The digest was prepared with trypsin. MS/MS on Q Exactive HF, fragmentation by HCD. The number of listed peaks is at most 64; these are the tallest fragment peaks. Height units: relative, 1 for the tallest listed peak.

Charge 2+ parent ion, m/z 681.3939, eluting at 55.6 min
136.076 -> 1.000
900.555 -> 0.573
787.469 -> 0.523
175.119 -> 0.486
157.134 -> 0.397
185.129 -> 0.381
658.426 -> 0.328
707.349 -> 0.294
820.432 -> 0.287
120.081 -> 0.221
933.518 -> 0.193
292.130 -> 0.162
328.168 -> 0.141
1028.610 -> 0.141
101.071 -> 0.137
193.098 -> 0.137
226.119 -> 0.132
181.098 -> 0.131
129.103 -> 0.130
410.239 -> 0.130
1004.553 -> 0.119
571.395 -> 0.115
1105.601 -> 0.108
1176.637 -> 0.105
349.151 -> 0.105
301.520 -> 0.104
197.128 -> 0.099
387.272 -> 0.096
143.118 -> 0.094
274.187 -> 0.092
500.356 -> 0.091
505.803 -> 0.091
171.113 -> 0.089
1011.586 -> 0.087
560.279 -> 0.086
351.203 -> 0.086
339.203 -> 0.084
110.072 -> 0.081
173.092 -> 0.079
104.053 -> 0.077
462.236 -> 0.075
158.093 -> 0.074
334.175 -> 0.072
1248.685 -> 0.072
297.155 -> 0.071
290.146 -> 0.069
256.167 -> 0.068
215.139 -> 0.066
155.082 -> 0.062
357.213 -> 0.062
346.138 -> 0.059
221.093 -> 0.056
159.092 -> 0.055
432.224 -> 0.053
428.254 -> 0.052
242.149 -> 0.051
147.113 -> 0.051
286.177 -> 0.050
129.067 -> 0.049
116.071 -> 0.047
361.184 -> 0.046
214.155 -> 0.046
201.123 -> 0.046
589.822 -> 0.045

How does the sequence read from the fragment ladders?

For precursor m/z 681.3939 and charge 2+: neutral mass 1360.773 Da.

y series from the C-terminal end, starting value H2O + H+ (19.018):
y1 175.119: +156.101 = R
y2 274.187: +99.068 = V
y3 387.272: +113.085 = L/I
y4 500.356: +113.084 = L/I
y5 571.395: +71.039 = A
y6 658.426: +87.031 = S
y7 787.469: +129.043 = E
y8 900.555: +113.086 = L/I
y9 1028.610: +128.055 = Q
y11 1248.685: +220.075 = possibly G + Y
Last y ion to MH+: 113.10 = L/I

Reading from the N-terminal end, the b series starts at a proton (1.007):
b2 171.113: +170.106 = possibly A + V, or G + L/I
b3 334.175: +163.062 = Y
b4 462.236: +128.061 = Q

From b 171.113, y 1248.685 and the neutral mass: 57.01 = G

The matched peptide is LGYQLESALLVR, calculated mass 1360.771 Da. The ladders do not distinguish L from I.

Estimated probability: 0.99
Interpreted peaks: imm. Q at 101.071, imm. Y at 136.076, a2 at 143.118, int. AL-CO at 157.134, y1-NH3 at 158.093, b2 at 171.113, y1 at 175.119, int. AL at 185.129, int. GY-CO at 193.098, int. QL-CO at 214.155, int. GY at 221.093, int. QL at 242.149, y2 at 274.187, int. YQ at 292.130, b3 at 334.175, int. GYQ at 349.151, y3 at 387.272, b4 at 462.236, y4 at 500.356, y9-H2O^2 at 505.803, y5 at 571.395, y6 at 658.426, y7 at 787.469, y8 at 900.555, y9-NH3 at 1011.586, y9 at 1028.610, y11 at 1248.685